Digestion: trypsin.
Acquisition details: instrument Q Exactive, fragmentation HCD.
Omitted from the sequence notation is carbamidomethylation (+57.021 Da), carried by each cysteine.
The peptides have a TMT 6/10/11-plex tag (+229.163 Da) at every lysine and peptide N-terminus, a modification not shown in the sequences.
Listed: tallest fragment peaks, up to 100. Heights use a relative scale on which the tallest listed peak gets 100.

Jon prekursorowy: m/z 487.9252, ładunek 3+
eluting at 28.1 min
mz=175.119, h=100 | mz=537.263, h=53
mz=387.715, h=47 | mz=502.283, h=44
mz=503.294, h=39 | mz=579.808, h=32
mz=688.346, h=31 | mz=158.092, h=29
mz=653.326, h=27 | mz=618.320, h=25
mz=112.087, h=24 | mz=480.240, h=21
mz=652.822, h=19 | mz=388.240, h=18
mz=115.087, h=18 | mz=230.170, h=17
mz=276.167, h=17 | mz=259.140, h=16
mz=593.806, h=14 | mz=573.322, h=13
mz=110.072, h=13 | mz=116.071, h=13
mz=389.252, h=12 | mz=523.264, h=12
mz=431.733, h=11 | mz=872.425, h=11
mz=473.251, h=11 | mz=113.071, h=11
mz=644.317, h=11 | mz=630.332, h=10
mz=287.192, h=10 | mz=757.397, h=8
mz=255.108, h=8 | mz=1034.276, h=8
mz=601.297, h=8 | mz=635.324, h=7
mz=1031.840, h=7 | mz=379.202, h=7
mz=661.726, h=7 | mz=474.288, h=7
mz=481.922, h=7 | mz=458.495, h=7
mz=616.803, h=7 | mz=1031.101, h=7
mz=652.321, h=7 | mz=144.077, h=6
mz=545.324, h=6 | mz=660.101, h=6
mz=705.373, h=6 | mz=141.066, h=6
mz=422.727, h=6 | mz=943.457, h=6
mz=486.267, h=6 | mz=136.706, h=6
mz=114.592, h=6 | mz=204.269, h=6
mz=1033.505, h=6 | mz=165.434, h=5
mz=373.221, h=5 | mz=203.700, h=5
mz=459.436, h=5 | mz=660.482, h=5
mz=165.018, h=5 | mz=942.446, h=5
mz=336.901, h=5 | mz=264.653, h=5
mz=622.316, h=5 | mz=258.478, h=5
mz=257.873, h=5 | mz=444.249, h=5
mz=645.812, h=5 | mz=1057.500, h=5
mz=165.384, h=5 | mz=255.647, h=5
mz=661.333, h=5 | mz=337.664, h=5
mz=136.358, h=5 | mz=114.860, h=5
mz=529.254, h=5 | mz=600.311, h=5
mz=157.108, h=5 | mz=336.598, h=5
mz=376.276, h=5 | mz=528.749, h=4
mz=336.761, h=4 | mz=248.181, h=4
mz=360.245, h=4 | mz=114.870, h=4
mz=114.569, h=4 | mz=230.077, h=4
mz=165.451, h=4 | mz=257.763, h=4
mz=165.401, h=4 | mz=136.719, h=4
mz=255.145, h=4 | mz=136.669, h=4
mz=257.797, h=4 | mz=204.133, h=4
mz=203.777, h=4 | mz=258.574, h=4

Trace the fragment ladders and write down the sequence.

Precursor neutral mass is 1460.754 Da (m/z 487.9252, charge state 3+).

Reading the y ions from the C-terminus, with water plus a proton (19.018) as the start:
y1 175.119: +156.101 = R
y2 276.167: +101.048 = T
y3 389.252: +113.085 = L/I
y4 503.294: +114.042 = N
y5 618.320: +115.026 = D
Whole peptide (MH+) minus the last y ion: 843.44 = a gap that this step does not resolve

b ladder, read from the N-terminal end, beginning with a proton (1.007):
b1 287.192: +286.185 = G with the terminal +229.16
b2 388.240: +101.048 = T
b3 502.283: +114.043 = N
b4 573.322: +71.039 = A
b5 688.346: +115.024 = D

From b 688.346, y 618.320 and the neutral mass: 156.10 = R

The peptide GTNADRDNLTR is the match, with a theoretical mass of 1460.753 Da. Note that the steps do not separate L from I.

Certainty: confident, 99%
Fragment assignments: 112.087 (R-NH3 immonium); 157.108 (y1-H2O+); 158.092 (y1-NH3+); 175.119 (y1+); 230.077 (int(DN)); 230.170 (whole tag); 259.140 (y2-NH3+); 276.167 (y2+); 287.192 (b1+); 360.245 (a2+); 379.202 (y6-NH3++); 387.715 (y6++); 388.240 (b2+); 389.252 (y3+); 422.727 (b6++); 474.288 (a3+); 480.240 (b7++); 481.922 (parent-H2O+++); 486.267 (y4-NH3+); 502.283 (b3+); 503.294 (y4+); 528.749 (b8-NH3++); 529.254 (y9-NH3++); 537.263 (b8++); 545.324 (a4+); 573.322 (b4+); 593.806 (b9++); 600.311 (y5-H2O+); 601.297 (y5-NH3+); 618.320 (y5+); 635.324 (b10-H2O++); 688.346 (b5+); 757.397 (y6-NH3+); 872.425 (y7-NH3+); 942.446 (b7-NH3+); 943.457 (y8-NH3+); 1057.500 (y9-NH3+)